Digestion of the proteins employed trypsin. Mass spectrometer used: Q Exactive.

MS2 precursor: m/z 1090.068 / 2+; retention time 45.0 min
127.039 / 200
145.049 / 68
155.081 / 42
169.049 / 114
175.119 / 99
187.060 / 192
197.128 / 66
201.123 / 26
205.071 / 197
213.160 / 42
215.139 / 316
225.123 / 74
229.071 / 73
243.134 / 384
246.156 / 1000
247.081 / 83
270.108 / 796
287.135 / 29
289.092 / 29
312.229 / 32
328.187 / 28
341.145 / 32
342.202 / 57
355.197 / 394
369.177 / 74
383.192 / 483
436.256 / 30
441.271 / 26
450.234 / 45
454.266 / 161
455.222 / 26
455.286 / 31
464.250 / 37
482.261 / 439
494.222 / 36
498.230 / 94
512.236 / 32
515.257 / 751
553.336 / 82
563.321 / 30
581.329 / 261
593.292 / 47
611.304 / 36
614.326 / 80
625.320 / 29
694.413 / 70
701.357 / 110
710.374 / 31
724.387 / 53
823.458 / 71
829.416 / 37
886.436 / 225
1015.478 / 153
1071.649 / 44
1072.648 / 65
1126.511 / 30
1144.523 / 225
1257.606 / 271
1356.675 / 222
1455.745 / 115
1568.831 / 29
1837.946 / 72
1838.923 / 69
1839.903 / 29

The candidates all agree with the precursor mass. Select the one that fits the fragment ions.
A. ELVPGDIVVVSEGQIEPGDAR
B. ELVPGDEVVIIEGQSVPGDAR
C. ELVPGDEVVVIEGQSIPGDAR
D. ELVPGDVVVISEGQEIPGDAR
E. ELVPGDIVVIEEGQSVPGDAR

E.

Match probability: 99%
Marked peaks: 155.081 = PG internal, 175.119 = y1, 197.128 = VP internal, 213.160 = LV internal, 215.139 = a2, 225.123 = b2-H2O, 243.134 = b2, 246.156 = y2, 270.108 = PGD internal, 312.229 = IVV internal, 328.187 = DIV internal, 341.145 = PGDA internal, 342.202 = b3, 369.177 = VPGD internal, 383.192 = PGDI internal, 441.271 = VVIE internal, 482.261 = PGDIV internal, 498.230 = y5-NH3, 515.257 = y5, 581.329 = PGDIVV internal, 593.292 = b6-H2O, 611.304 = b6, 614.326 = y6, 701.357 = y7, 724.387 = b7, 823.458 = b8, 829.416 = y8, 886.436 = y9, 1015.478 = y10, 1126.511 = y11-H2O, 1144.523 = y11, 1257.606 = y12, 1356.675 = y13, 1455.745 = y14, 1568.831 = y15